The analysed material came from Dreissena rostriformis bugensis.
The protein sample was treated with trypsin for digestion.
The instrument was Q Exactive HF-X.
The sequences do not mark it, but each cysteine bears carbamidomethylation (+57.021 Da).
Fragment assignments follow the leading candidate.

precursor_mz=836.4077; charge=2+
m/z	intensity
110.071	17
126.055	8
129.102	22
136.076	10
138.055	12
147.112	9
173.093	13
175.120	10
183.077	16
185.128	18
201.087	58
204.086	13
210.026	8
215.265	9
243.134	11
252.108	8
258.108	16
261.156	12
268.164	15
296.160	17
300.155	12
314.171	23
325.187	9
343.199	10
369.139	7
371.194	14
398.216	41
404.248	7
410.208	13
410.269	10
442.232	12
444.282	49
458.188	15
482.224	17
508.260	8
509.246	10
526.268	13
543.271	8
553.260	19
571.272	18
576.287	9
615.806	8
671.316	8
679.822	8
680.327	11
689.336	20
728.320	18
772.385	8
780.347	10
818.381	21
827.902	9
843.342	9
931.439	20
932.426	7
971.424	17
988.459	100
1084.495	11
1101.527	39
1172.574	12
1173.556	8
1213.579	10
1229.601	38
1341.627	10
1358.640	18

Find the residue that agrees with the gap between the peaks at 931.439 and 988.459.
Observed 57.020, residue mass 57.021, matched to glycine (G).

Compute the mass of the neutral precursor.
A neutral mass of 1670.801 Da follows from (m/z − 1.00728) × 2.

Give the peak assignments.
147.11 = y1 +K, 261.16 = y2 +N, 398.22 = y3 +H, 526.27 = y4 +Q, 689.34 = y5 +Y, 931.44 = y8 +GNA, 988.46 = y9 +G, 1172.57 = y11 +AI, 1229.60 = y12 +G, 1358.64 = y13 +E, 679.82 = y13++, 201.09 = b2 +EA, 314.17 = b3 +I, 571.27 = b6 +EGA, 129.10 = y1-H2O, 508.26 = y4-H2O, 509.25 = y4-NH3, 971.42 = y9-NH3, 1341.63 = y13-NH3, 671.32 = y13-NH3++, 183.08 = b2-H2O, 296.16 = b3-H2O, 482.22 = b5-H2O, 553.26 = b6-H2O, 173.09 = a2, 827.90 = precursor-NH3++, 185.13 = AI internal, 243.13 = IE internal, 252.11 = HN internal, 258.11 = EGA internal, 300.16 = IEG internal, 371.19 = AIEG internal, 110.07 = imm(H), 136.08 = imm(Y), 680.33 = y13++ isotope

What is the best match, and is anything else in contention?
1. EAIEGAIGGNAYQHNK	very high

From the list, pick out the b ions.
b2, b3 and b6.

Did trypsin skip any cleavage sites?
It has none.